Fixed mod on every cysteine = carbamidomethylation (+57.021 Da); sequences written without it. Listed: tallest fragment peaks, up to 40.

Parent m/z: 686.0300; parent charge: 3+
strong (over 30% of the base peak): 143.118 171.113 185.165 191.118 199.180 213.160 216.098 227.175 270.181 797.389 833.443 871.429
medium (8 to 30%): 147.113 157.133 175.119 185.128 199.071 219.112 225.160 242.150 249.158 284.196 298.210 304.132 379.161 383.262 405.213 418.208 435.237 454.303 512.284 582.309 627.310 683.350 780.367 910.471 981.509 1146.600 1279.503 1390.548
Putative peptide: FTKVEDIIEAINTFPYR
Assignment confidence: very high, 99%
Modifications: none | Calculated mass: 2055.0677 Da | Error: +0.2 ppm | Share of listed intensity explained: 21% | Taxon: Bos taurus | Observed mass: 2055.068 Da | Residues the ladder does not order: F1-I7, I8-E9, P15-Y16
Identified fragments: 175.12 y1+ | 418.21 y3-NH3+ | 435.24 y3+ | 582.31 y4+ | 683.35 y5+ | 780.37 y6-NH3+ | 797.39 y6+ | 833.44 b7+ | 910.47 y7+ | 981.51 y8+ | 1146.60 b10+

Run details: Taxon: Bos taurus. Experimental condition: material: anterior pituitary; time: 21 weeks of age. Enzyme: trypsin. Acquisition: HCD on Q Exactive HF.